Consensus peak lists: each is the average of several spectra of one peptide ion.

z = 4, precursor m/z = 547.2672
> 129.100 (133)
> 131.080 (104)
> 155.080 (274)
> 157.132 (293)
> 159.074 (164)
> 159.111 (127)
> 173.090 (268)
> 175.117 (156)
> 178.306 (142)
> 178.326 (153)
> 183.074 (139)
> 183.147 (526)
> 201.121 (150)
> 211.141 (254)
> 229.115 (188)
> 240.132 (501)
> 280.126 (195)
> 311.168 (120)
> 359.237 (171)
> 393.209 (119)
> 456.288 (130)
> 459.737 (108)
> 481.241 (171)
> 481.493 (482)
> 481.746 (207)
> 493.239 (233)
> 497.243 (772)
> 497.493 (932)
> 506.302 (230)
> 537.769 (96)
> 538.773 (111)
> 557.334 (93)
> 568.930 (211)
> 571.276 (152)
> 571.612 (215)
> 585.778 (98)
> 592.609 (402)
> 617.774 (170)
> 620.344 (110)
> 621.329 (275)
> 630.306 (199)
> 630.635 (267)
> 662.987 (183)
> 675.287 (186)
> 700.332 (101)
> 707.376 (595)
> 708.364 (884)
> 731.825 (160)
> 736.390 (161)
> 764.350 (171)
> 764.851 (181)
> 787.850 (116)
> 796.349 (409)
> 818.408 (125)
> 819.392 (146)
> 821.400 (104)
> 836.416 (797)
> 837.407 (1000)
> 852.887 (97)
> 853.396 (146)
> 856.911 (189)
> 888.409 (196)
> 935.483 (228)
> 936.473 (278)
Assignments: 493.239 y4, 617.774 y10^2+, 675.287 y11^2+ +D, 731.825 y12^2+ +L, 796.349 y13^2+ +E, 852.887 y14^2+ +I, 568.930 y14^3+, 888.409 y15^2+ +A, 592.609 y15^3+, 630.306 y16^3+ +L, 497.243 y17^4+ +P, 129.100 y1-18, 201.121 y2-17, 585.778 y10-64^2+, 764.350 y13-64^2+, 183.074 b2-18, 280.126 b3-18, 393.209 b4-18, 173.090 a2, 497.493 y17^4+ 13C, 630.635 y16^3+ 13C, 764.851 y13-64^2+ 13C, 853.396 y14^2+ 13C
Possible sequences:
- EAPLAIELDHDKVM(ox)N(deam)M(ox)QAK, probability 90%
Calculated monoisotopic mass: 2185.0395 Da; Explained intensity: 36%; Organism: Escherichia coli; Order taken from the database: E1-A2, H10-N15, M16-K19

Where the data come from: Sample: Escherichia coli. Fragmentation mode: HCD.